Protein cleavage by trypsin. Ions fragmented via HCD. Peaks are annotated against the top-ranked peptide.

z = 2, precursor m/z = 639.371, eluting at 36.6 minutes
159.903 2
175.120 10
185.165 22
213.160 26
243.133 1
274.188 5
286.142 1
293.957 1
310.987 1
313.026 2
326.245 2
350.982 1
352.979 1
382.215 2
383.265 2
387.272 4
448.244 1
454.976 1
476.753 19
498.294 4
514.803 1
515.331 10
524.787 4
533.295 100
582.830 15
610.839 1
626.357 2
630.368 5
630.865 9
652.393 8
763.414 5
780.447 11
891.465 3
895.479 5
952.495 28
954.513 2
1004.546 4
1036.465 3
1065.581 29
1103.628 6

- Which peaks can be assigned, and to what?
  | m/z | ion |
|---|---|
| 175.120 | y1 +R |
| 274.188 | y2 +V |
| 387.272 | y3 +L |
| 515.331 | y4 +Q |
| 652.393 | y5 +H |
| 780.447 | y6 +Q |
| 895.479 | y7 +D |
| 448.244 | y7^2 |
| 952.495 | y8 +G |
| 476.753 | y8^2 |
| 1065.581 | y9 +L |
| 533.295 | y9^2 |
| 582.830 | y10^2 +V |
| 213.160 | b2 +LV |
| 326.245 | b3 +L |
| 383.265 | b4 +G |
| 498.294 | b5 +D |
| 626.357 | b6 +Q |
| 763.414 | b7 +H |
| 382.215 | b7^2 |
| 891.465 | b8 +Q |
| 1004.546 | b9 +L |
| 1103.628 | b10 +V |
| 524.787 | y9-NH3^2 |
| 185.165 | a2 |
| 630.368 | precursor-H2O^2 |
| 630.865 | precursor-NH3^2 |
| 286.142 | int LGD |

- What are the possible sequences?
  LVLGDQHQLVR (99%)

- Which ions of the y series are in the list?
  y1, y2, y3, y4, y5, y6, y7, y8, y9 and y10.

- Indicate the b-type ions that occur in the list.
  b2, b3, b4, b5, b6, b7, b8, b9 and b10.